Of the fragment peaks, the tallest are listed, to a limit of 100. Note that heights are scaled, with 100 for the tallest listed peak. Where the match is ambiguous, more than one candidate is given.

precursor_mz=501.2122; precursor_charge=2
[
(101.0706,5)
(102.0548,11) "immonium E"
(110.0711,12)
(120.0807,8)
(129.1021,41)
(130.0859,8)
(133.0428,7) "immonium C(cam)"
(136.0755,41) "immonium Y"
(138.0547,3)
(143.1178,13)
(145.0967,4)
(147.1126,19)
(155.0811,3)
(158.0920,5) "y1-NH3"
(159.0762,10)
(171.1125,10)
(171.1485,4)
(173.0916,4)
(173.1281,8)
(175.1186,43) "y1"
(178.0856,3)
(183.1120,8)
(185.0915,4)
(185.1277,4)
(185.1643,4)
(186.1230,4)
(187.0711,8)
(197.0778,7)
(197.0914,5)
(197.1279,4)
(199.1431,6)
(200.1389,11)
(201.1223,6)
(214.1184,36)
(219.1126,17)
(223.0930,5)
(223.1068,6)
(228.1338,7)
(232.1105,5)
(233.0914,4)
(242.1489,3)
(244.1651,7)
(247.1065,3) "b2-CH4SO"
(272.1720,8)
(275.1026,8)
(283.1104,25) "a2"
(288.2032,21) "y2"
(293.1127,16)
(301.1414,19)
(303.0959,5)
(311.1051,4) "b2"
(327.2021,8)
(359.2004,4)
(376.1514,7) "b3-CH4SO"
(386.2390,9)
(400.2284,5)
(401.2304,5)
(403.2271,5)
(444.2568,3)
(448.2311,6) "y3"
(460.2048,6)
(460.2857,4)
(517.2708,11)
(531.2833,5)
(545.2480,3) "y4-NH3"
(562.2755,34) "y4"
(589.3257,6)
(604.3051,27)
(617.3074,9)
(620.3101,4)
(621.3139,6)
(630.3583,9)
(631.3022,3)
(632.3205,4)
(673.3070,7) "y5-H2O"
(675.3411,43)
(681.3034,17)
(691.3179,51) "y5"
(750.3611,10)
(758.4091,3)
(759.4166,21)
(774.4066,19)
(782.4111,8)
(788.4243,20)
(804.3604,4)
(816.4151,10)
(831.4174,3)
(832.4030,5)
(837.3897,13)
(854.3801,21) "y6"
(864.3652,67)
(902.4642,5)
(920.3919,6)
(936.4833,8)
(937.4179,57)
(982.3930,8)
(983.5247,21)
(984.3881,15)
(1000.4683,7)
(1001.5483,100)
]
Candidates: {"M(ox)YENC(cam)LR": "near certain, 99%"}
Modified residues: oxidation on M1 and carbamidomethylation on C5 | Formula: C40H64N12O14S2 | Error: -0.8 ppm | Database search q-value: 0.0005

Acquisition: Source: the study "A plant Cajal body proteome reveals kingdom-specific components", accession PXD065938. Biological source: Nicotiana benthamiana. Sample details: material: leaf nuclear fractions and isolated Cajal bodies; extract: fluorescence-activated sorted nuclei and particles, crosslink reversed; method: label-free, Orbitrap Exploris 480, top20 HCD; pooled peak list. Protease for the digest: trypsin. Fragment m/z values are singly charged equivalents where a charge could be assigned, and as recorded otherwise.